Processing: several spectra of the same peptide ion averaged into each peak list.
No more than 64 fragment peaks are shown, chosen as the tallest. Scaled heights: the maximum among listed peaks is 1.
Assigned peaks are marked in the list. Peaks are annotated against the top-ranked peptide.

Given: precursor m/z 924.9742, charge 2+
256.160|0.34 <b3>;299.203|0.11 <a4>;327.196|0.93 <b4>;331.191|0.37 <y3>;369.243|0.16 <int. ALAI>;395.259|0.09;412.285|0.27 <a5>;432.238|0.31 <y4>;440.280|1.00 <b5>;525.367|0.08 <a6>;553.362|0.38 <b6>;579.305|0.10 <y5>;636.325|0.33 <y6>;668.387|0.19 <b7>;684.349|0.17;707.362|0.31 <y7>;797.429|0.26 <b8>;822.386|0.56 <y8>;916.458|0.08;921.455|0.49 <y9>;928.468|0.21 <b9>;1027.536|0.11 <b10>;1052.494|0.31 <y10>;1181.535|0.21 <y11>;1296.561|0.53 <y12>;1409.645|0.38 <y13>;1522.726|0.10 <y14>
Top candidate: AALAIIDEMVDAGFTPSK - secure
Modified residues: none | Molecular formula: C82H133N19O27S | Theoretical neutral mass: 1847.9339 Da | Backbone bonds with an ion: 13 of 17 | Order not shown by the fragments: A1-L3, P16-K18

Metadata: This one is from Zea mays. Fragmentation | CID.